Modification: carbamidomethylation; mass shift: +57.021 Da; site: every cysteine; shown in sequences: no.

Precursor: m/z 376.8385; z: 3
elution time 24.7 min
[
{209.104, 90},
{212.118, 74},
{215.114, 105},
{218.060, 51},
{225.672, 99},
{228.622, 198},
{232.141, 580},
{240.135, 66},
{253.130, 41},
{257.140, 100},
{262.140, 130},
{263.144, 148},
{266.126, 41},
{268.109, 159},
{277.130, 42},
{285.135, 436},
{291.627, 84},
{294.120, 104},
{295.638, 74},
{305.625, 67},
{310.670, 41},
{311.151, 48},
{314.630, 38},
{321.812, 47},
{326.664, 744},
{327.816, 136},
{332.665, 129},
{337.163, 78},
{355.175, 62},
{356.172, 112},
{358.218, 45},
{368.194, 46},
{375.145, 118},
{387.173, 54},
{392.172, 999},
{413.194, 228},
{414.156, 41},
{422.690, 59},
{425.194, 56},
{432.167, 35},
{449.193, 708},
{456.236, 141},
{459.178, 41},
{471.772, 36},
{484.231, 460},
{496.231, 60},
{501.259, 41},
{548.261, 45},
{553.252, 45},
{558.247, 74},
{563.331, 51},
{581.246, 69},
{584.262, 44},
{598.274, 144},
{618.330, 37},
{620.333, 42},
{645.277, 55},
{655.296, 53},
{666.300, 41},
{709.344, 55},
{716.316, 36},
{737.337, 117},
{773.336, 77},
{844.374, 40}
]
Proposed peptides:
* FHAGAN[-17.0265]VGCGR (75%)
* anything else (25%)
Measured neutral mass: 1127.494 Da
Assigned peaks:
- internal HA, 209.104
- y2-NH3, 215.114
- internal GC, 218.060
- y2, 232.141
- a2, 257.140
- internal HAG, 266.126
- b2, 285.135
- y6-NH3^2, 314.630
- y10^3, 327.816
- internal HAGA, 337.163
- b3, 356.172
- y3-NH3, 375.145
- y8^2, 387.173
- y3, 392.172
- b4, 413.194
- y9^2, 422.690
- y4-NH3, 432.167
- y4, 449.193
- a5, 456.236
- b5, 484.231
- y5, 548.261
- a6, 553.252
- b6, 581.246
- y6, 645.277
- a8, 709.344
- y7, 716.316
- b8, 737.337
- y8, 773.336
- y9, 844.374

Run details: The peptides result from digestion with trypsin. Mass spectrometer: Orbitrap Exploris 480. Fragmentation method: HCD.